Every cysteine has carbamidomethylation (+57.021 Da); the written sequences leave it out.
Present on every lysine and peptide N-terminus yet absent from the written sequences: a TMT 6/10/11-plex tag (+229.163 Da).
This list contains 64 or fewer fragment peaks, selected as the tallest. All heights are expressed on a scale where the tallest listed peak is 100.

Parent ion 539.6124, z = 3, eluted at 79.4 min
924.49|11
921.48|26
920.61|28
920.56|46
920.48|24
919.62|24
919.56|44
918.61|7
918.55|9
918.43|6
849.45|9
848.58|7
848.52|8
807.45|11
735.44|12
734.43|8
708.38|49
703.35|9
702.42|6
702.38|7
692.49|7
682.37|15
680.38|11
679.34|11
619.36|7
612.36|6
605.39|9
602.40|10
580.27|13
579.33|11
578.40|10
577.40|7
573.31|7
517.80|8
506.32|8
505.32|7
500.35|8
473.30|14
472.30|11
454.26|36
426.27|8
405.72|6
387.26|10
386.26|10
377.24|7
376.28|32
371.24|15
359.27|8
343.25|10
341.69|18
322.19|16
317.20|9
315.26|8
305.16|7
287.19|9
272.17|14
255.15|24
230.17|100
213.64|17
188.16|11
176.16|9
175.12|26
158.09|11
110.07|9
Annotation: 230.17 is tag ion, 454.26 is b2, 921.48 is b6-H2O iso1, 175.12 is y1, 920.48 is b6-H2O, 341.69 is b4^2, 322.19 is y2, 682.37 is b4, 580.27 is y4, 679.34 is y5, 158.09 is y1-NH3, 110.07 is imm. H, 317.20 is b1, 426.27 is a2, 305.16 is y2-NH3, 918.43 is y7-NH3, 405.72 is b5^2
Shortlist:
1. SHLDQQVEEFR [secure, 99%]
PTMs: only the fixed ones
Chemical formula: C67[13C]4H110N19[15N]O23
Precursor error: -0.2 ppm
Intensity explained: 36%
Bonds covered: 8 of 10
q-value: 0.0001
Order not fixed by the main ion series: L3-D4

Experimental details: Sample origin: Sus scrofa domesticus. The study compares lung proteomes of control pigs and pigs that breathed hydrogen sulfide, using this as a test case for MS2, SPS-MS3 and real-time-search MS3 acquisition of TMT-labelled peptides. All conditions are pooled in one TMT 11-plex, so each run holds a mix of control and H2S samples and differs only in acquisition method. The sample: material: lung tissue; tmt mix: control and hydrogen sulfide inhalation lung samples; fraction: fraction 4. Protease: trypsin. Data were collected with HCD fragmentation on Orbitrap Fusion Lumos.